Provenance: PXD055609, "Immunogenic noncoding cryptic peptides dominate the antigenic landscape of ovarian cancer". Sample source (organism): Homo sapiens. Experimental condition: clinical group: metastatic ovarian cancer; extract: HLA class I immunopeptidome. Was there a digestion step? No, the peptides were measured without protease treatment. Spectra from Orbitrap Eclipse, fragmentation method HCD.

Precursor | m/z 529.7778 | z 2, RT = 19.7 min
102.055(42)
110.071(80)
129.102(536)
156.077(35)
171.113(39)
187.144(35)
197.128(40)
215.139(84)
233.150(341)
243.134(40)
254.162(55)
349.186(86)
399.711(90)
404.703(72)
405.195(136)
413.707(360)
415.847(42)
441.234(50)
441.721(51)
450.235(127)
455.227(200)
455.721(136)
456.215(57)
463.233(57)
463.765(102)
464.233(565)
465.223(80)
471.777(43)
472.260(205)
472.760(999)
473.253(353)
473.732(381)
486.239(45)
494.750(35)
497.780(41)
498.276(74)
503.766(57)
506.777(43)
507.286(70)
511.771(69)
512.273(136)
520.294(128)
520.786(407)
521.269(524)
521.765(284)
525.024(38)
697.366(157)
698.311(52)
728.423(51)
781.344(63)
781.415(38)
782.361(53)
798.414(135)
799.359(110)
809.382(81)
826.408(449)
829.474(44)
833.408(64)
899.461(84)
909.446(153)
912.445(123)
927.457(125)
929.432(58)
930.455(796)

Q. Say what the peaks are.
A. y2 233.15 | y7 833.41 | y8 930.46 | b6 697.37 | b6^2 349.19 | b7 826.41 | b7^2 413.71 | b8 927.46 | b8^2 464.23 | y2-H2O 215.14 | y8-H2O 912.45 | b7-NH3 809.38 | b7-H2O^2 404.70 | b7-NH3^2 405.20 | b8-H2O 909.45 | b8-H2O^2 455.23 | b8-NH3^2 455.72 | a7 798.41 | a8 899.46 | p-NH3^2 521.27 | internal-PR 254.16 | internal-PREGEE 698.31 | immonium E 102.06

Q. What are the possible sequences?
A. KPREGEETL
ID confidence: 99%

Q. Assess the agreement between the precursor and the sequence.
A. Calculation gives m/z 529.7775, hence an error of +0.6 ppm.

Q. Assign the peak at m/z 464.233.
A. The peak at m/z 464.233 belongs to b8^2, i.e. the first 8 residues (KPREGEET), charge 2+.

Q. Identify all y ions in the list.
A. y2, y7 and y8.

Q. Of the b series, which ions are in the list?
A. b6, b7 and b8.